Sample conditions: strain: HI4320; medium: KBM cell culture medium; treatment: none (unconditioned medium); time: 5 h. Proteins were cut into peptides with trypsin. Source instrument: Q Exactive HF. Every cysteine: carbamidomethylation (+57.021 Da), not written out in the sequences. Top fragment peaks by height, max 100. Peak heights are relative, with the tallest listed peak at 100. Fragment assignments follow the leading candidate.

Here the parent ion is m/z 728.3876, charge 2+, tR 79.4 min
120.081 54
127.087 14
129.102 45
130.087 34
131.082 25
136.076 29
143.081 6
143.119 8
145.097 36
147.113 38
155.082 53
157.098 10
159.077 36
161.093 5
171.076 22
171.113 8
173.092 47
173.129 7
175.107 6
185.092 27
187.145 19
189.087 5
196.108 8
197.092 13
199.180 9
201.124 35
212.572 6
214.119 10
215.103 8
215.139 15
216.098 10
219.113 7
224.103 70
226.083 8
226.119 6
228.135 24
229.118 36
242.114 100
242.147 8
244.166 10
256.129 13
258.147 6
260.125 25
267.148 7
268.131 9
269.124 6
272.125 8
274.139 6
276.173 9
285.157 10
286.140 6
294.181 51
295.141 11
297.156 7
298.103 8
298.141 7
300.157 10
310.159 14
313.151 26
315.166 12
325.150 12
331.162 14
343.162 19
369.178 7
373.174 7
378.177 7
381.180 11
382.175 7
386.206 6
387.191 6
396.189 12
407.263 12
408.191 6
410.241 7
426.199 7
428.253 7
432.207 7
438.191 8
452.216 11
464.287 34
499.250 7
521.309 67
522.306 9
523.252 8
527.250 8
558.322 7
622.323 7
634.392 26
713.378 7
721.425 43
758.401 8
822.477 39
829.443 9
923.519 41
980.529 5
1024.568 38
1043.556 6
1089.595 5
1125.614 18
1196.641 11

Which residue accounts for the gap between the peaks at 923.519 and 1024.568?
The spacing comes out at 101.049. That corresponds to threonine (T), residue mass 101.048.

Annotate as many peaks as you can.
120.08 immonium F; 129.10 y(1)-H2O; 130.09 y(1)-NH3; 131.08 int. SA-CO; 143.12 int. LG-CO; 145.10 a(2); 147.11 y(1); 155.08 b(2)-H2O; 159.08 int. SA; 161.09 int. TS-CO; 171.08 int. TS-H2O; 171.11 int. LG; 173.09 b(2); 173.13 int. SL-CO; 189.09 int. TS; 201.12 int. SL; 228.14 int. LGG; 242.11 b(3)-H2O; 256.13 int. ATT-H2O; 258.15 int. SLG; 260.13 b(3); 274.14 int. ATT; 276.17 y(2)-H2O; 294.18 y(2); 313.15 b(4)-H2O; 315.17 int. SLGG; 331.16 b(4); 407.26 y(3); 432.21 b(5); 464.29 y(4); 521.31 y(5); 634.39 y(6); 721.43 y(7); 822.48 y(8); 923.52 y(9); 1024.57 y(10); 1125.61 y(11)

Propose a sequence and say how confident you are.
ATSATTTTSLGGLFK - confident

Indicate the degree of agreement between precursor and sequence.
m/z calculated: 728.3881. Resulting error: -0.7 ppm.

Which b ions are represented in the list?
b2, b3, b4 and b5.